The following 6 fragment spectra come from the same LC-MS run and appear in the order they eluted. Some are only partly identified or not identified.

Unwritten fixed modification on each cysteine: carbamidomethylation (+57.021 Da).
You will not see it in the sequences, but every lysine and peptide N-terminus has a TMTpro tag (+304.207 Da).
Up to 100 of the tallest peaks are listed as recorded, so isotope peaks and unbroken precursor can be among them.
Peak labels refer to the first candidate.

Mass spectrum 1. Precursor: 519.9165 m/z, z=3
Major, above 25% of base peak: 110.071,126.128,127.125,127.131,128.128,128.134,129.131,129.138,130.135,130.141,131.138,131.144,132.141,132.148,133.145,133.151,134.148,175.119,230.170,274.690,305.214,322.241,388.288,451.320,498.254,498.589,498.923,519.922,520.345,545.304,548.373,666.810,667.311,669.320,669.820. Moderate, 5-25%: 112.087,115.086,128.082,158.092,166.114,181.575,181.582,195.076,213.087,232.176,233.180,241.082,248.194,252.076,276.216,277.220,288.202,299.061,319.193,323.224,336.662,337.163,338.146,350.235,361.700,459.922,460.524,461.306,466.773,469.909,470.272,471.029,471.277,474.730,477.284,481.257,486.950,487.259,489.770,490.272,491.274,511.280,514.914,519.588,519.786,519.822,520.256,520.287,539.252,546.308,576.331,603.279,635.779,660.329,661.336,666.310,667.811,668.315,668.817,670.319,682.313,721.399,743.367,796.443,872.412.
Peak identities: 175.119 = y1 +R; 288.202 = y2 +I; 545.304 = y4 +EQ; 660.329 = y5 +D; 158.092 = y1-NH3; 743.367 = y6-CH4SO; 872.412 = y7-CH4SO; 498.254 = precursor-CH4SO^3; 519.588 = precursor^3; 112.087 = imm R-NH3; 305.214 = cleaved tag; 126.128 = reporter; 127.125 = reporter; 127.131 = reporter; 128.128 = reporter; 128.134 = reporter; 129.131 = reporter; 129.138 = reporter; 130.135 = reporter; 130.141 = reporter; 131.138 = reporter; 131.144 = reporter; 132.141 = reporter; 132.148 = reporter; 133.145 = reporter; 133.151 = reporter; 134.148 = reporter; 498.589 = precursor-CH4SO^3+i; 498.923 = precursor-CH4SO^3+2i; 519.922 = precursor^3+i; 520.256 = precursor^3+2i; 546.308 = y4+i; 661.336 = y5+i
Assignment: CREM[Oxidation]DEQIR via the M+1 peak
Probability correct: 0.50

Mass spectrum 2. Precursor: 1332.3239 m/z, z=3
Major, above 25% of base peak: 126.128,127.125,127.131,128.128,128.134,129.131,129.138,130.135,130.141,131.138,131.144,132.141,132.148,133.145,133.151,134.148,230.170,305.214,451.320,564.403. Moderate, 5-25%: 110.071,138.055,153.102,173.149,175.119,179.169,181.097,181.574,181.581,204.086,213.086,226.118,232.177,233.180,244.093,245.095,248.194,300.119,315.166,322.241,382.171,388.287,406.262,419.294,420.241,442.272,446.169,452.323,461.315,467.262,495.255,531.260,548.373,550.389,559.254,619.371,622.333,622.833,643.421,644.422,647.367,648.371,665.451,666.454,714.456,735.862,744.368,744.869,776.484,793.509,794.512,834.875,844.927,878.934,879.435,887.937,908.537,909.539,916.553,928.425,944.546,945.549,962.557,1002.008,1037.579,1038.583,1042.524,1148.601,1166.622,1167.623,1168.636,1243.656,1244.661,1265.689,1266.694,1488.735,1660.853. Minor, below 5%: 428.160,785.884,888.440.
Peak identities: 451.320 = y1 +K; 564.403 = y2 +I; 665.451 = y3 +T; 793.509 = y4 +Q; 908.537 = y5 +D; 1037.579 = y6 +E; 1166.622 = y7 +E; 1265.689 = y8 +V; 461.315 = b1 +R; 1042.524 = b6; 776.484 = y4-NH3; 1148.601 = y7-H2O; 643.421 = b3-H3PO4; 714.456 = b4-H3PO4; 944.546 = b6-H3PO4; 1243.656 = b9-H3PO4; 622.333 = b9-H3PO4^2; 744.368 = b11-H3PO4^2; 834.875 = b12-H2O^2; 887.937 = b14-H3PO4^2; 928.425 = b14-NH3^2; 244.093 = internal DQ; 245.095 = internal PM[Oxidation]; 300.119 = internal PSD; 315.166 = internal SLN; 446.169 = internal PM[Oxidation]SN; 559.254 = internal PM[Oxidation]SNI; 305.214 = cleaved tag; 126.128 = reporter; 127.125 = reporter; 127.131 = reporter; 128.128 = reporter; 128.134 = reporter; 129.131 = reporter; 129.138 = reporter; 130.135 = reporter; 130.141 = reporter; 131.138 = reporter; 131.144 = reporter; 132.141 = reporter; 132.148 = reporter; 133.145 = reporter; 133.151 = reporter; 134.148 = reporter; 452.323 = y1+i; 622.833 = b9-H3PO4^2+i; 644.422 = b3-H3PO4+i; 666.454 = y3+i; 744.869 = b11-H3PO4^2+i; 794.512 = y4+i; 888.440 = b14-H3PO4^2+i; 909.539 = y5+i; 945.549 = b6-H3PO4+i; 1038.583 = y6+i; 1167.623 = y7+i; 1168.636 = y7+2i; 1244.661 = b9-H3PO4+i; 1266.694 = y8+i
Assignment: RLS[Phospho]ATEPSDEDTVSLNAPM[Oxidation]SNIVEEDQTIK via the M+1 peak
Probability correct: 0.80
Other possibilities: RLSAT[Phospho]EPSDEDTVSLNAPM[Oxidation]SNIVEEDQTIK via the M+1 peak 0.05; RLSATEPS[Phospho]DEDTVSLNAPM[Oxidation]SNIVEEDQTIK via the M+1 peak 0.05
The fragments leave the site open.

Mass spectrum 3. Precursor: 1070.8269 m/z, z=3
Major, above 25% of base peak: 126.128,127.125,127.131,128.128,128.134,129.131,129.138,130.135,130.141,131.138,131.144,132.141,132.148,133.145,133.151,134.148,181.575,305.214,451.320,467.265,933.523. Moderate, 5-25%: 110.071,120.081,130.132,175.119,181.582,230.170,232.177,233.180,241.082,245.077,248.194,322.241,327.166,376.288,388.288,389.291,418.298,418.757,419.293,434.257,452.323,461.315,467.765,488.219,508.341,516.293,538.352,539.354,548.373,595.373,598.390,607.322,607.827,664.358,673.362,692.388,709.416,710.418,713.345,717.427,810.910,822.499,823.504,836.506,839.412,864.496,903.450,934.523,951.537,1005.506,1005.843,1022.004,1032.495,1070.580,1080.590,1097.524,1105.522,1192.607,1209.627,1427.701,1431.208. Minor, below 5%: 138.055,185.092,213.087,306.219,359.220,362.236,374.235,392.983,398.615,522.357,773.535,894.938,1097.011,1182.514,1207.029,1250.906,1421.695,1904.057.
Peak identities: 451.320 = y1 +K; 538.352 = y2 +S; 595.373 = y3 +G; 709.416 = y4 +N; 822.499 = y5 +L; 951.537 = y6 +E; 1080.590 = y7 +E; 1209.627 = y8 +E; 461.315 = b1 +R; 717.427 = b3 +QQ; 359.220 = b3^2; 864.496 = b4 +F; 692.388 = y4-NH3; 1192.607 = y8-NH3; 933.523 = b5-H3PO4; 467.265 = b5-H3PO4^2; 713.345 = b9-H3PO4^2; 836.506 = a4; 120.081 = imm F; 305.214 = cleaved tag; 126.128 = reporter; 127.125 = reporter; 127.131 = reporter; 128.128 = reporter; 128.134 = reporter; 129.131 = reporter; 129.138 = reporter; 130.132 = reporter; 130.135 = reporter; 130.141 = reporter; 131.138 = reporter; 131.144 = reporter; 132.141 = reporter; 132.148 = reporter; 133.145 = reporter; 133.151 = reporter; 134.148 = reporter; 306.219 = cleaved tag+i; 452.323 = y1+i; 467.765 = b5-H3PO4^2+i; 539.354 = y2+i; 710.418 = y4+i; 823.504 = y5+i; 934.523 = b5-H3PO4+i
Assignment: RQQFS[Phospho]PLS[Phospho]DYEGQEEELNGSK via the M+1 peak
Probability correct: 0.80
Other possibilities: RQQFS[Phospho]PLSDY[Phospho]EGQEEELNGSK via the M+1 peak 0.15
The fragments leave the site open.

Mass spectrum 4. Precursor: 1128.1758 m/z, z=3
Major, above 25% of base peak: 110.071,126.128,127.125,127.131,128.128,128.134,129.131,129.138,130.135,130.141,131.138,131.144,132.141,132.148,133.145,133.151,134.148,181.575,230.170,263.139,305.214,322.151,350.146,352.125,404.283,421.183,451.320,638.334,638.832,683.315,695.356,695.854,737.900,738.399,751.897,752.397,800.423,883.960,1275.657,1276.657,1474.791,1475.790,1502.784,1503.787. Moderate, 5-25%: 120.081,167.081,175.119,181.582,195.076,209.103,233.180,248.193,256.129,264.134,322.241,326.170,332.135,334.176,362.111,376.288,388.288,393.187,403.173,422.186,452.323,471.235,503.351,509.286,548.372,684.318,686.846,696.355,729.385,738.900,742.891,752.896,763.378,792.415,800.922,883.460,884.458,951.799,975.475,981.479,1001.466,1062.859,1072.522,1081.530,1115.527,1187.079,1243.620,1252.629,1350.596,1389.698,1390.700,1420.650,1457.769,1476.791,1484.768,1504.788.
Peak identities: 263.139 = y2 +PF; 334.176 = y3 +A; 471.235 = y4 +H; 683.315 = y6 +PD; 404.283 = b1 +V; 503.351 = b2 +V; 1275.657 = b10; 638.334 = b10^2; 1389.698 = b11 +N; 695.356 = b11^2; 1502.784 = b12 +L; 751.897 = b12^2; 800.423 = b13^2 +P; 1420.650 = y14-H3PO4; 686.846 = b11-NH3^2; 1484.768 = b12-H2O; 742.891 = b12-H2O^2; 883.460 = b15-H3PO4^2; 376.288 = a1; 1474.791 = a12; 326.170 = internal LPD; 350.146 = internal PDH; 362.111 = internal PPS[Phospho]; 421.183 = internal PDHA; 110.071 = imm H; 120.081 = imm F; 305.214 = cleaved tag; 126.128 = reporter; 127.125 = reporter; 127.131 = reporter; 128.128 = reporter; 128.134 = reporter; 129.131 = reporter; 129.138 = reporter; 130.135 = reporter; 130.141 = reporter; 131.138 = reporter; 131.144 = reporter; 132.141 = reporter; 132.148 = reporter; 133.145 = reporter; 133.151 = reporter; 134.148 = reporter; 422.186 = internal PDHA+i; 638.832 = b10^2+i; 684.318 = y6+i; 695.854 = b11^2+i; 696.355 = b11^2+2i; 752.397 = b12^2+i; 752.896 = b12^2+2i; 800.922 = b13^2+i; 883.960 = b15-H3PO4^2+i; 884.458 = b15-H3PO4^2+2i; 1276.657 = b10+i; 1390.700 = b11+i; 1475.790 = a12+i; 1476.791 = a12+2i; 1503.787 = b12+i; 1504.788 = b12+2i
Assignment: VVGGRENGSDNLPPS[Phospho]PGS[Phospho]GDQTLPDHAPF via the M+1 peak
Probability correct: 0.70
Other possibilities: VVGGRENGSDNLPPS[Phospho]PGSGDQT[Phospho]LPDHAPF via the M+1 peak 0.15
The fragments leave the site open.

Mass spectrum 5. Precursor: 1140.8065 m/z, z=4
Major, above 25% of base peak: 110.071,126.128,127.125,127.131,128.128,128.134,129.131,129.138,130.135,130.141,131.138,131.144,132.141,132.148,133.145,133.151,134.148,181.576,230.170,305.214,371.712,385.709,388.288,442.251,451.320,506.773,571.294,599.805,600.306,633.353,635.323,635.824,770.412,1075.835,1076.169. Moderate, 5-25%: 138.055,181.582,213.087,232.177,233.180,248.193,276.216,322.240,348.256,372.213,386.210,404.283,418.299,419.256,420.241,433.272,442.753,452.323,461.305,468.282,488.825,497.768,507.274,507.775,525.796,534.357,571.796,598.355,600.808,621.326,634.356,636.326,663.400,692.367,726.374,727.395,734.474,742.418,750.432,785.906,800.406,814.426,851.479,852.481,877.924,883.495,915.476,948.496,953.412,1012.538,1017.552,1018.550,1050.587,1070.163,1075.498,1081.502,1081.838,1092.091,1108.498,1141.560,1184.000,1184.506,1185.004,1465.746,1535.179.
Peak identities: 451.320 = y1 +K; 598.355 = y2 +M[Oxidation]; 727.395 = y3 +E; 814.426 = y4 +S; 915.476 = y5 +T; 461.305 = b2 +GV; 633.353 = b4 +GD; 770.412 = b5 +H; 385.709 = b5^2; 883.495 = b6 +L; 442.251 = b6^2; 1012.538 = b7 +E; 506.773 = b7^2; 571.294 = b8^2 +E; 599.805 = b9^2 +G; 635.323 = b10^2 +A; 534.357 = y2-CH4SO; 663.400 = y3-CH4SO; 750.432 = y4-CH4SO; 851.479 = y5-CH4SO; 497.768 = b7-H2O^2; 726.374 = b12-H3PO4^2; 742.418 = a5; 110.071 = imm H; 305.214 = cleaved tag; 126.128 = reporter; 127.125 = reporter; 127.131 = reporter; 128.128 = reporter; 128.134 = reporter; 129.131 = reporter; 129.138 = reporter; 130.135 = reporter; 130.141 = reporter; 131.138 = reporter; 131.144 = reporter; 132.141 = reporter; 132.148 = reporter; 133.145 = reporter; 133.151 = reporter; 134.148 = reporter; 386.210 = b5^2+i; 442.753 = b6^2+i; 452.323 = y1+i; 507.274 = b7^2+i; 507.775 = b7^2+2i; 571.796 = b8^2+i; 600.306 = b9^2+i; 600.808 = b9^2+2i; 634.356 = b4+i; 635.824 = b10^2+i; 636.326 = b10^2+2i; 852.481 = y5-CH4SO+i
Assignment: GVGDHLEEGALS[Phospho]EGPGVELLRVDSTEEINEQTSEM[Oxidation]K via the M+1 peak
Probability correct: 0.35
Other possibilities: GVGDHLEEGALSEGPGVELLRVDS[Phospho]TEEINEQTSEM[Oxidation]K via the M+1 peak 0.35; GVGDHLEEGALSEGPGVELLRVDST[Phospho]EEINEQTSEM[Oxidation]K via the M+1 peak 0.15
The fragments leave the site open.

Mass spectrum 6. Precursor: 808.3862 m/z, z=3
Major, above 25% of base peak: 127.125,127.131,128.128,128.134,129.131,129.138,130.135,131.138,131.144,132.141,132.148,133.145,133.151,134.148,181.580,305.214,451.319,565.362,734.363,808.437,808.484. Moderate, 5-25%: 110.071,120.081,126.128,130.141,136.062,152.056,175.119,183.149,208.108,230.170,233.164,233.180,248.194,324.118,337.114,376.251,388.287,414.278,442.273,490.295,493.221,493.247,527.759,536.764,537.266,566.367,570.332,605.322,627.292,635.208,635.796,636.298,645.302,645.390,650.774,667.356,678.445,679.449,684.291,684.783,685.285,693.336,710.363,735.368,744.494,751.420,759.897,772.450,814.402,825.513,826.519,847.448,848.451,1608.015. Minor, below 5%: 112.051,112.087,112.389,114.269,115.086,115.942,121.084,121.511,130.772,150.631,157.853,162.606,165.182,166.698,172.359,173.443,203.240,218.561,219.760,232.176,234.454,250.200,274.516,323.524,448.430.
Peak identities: 451.319 = y1 +K; 565.362 = y2 +N; 678.445 = y3 +I; 825.513 = y4 +F; 490.295 = b2 +GQ; 605.322 = b3 +D; 734.363 = b4 +E; 847.448 = b5 +L; 120.081 = imm F; 305.214 = cleaved tag; 126.128 = reporter; 127.125 = reporter; 127.131 = reporter; 128.128 = reporter; 128.134 = reporter; 129.131 = reporter; 129.138 = reporter; 130.135 = reporter; 130.141 = reporter; 131.138 = reporter; 131.144 = reporter; 132.141 = reporter; 132.148 = reporter; 133.145 = reporter; 133.151 = reporter; 134.148 = reporter; 121.084 = imm F+i; 566.367 = y2+i; 679.449 = y3+i; 735.368 = b4+i; 826.519 = y4+i; 848.451 = b5+i
Assignment: GQDELSS[Phospho]SES[Phospho]LFINK via the M+1 peak
Probability correct: 0.20
Other possibilities: GQDELS[Phospho]SSES[Phospho]LFINK via the M+1 peak 0.15; GQDELSS[Phospho]S[Phospho]ESLFINK via the M+1 peak 0.15; GQDELS[Phospho]S[Phospho]SESLFINK via the M+1 peak 0.15
The fragments leave the site open.

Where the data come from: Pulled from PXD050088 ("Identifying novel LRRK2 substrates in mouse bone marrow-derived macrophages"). Derived from Mus musculus. The study asks how the Parkinson's disease-linked LRRK2 G2019S variant, and a kinase-dead D1994A mutant, change LRRK2 substrate phosphorylation in mouse bone marrow-derived macrophages after lysosomal damage. Wild-type and mutant macrophages, untreated or treated with LLOMe, were compared by TMTpro 16-plex proteomics and phosphoproteomics with four replicates per condition. Sample details: material: bone marrow-derived macrophages. The protease here was trypsin. Note that the data were acquired on Orbitrap Eclipse with HCD fragmentation.